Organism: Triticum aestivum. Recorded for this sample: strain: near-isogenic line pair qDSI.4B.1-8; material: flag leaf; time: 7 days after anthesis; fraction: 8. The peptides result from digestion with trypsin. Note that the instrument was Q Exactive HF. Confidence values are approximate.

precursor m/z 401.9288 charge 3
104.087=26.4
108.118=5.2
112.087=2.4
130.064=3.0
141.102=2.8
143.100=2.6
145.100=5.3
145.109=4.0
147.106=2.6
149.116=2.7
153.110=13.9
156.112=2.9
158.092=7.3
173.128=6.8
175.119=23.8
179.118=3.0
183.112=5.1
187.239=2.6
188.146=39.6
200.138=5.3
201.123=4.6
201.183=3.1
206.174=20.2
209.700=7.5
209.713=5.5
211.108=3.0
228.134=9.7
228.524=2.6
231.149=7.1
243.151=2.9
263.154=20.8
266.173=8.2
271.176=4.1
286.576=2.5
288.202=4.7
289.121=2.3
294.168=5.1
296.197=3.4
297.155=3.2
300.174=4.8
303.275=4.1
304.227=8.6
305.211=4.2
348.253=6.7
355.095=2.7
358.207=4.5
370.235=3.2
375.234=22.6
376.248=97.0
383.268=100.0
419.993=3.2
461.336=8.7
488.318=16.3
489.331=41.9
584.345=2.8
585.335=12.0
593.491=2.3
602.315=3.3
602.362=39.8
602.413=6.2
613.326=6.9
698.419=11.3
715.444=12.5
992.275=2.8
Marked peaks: y1 175.119; y2 288.202; y3 375.234; y4 488.318; y5 602.362; y6 715.444; b1 376.248; b2 489.331; b3 602.413; y1-NH3 158.092; y2-NH3 271.176; y3-NH3 358.207; y3-H2O²⁺ 179.118; y5-H2O 584.345; y5-NH3 585.335; y6-NH3 698.419; a1 348.253; a2 461.336; internal-LS-CO 173.128; internal-LS-H2O 183.112; internal-LN-CO 200.138; internal-LS 201.123; internal-LN 228.134; imm(R-NH3) 112.087; intact tag 305.211
Top candidate: [iTRAQ8plex]-AILNLSLR
Estimated confidence: 0.99
Theoretical neutral mass: 1202.7654 Da | Precursor error: -0.7 ppm | Backbone bonds with an ion: 7 of 7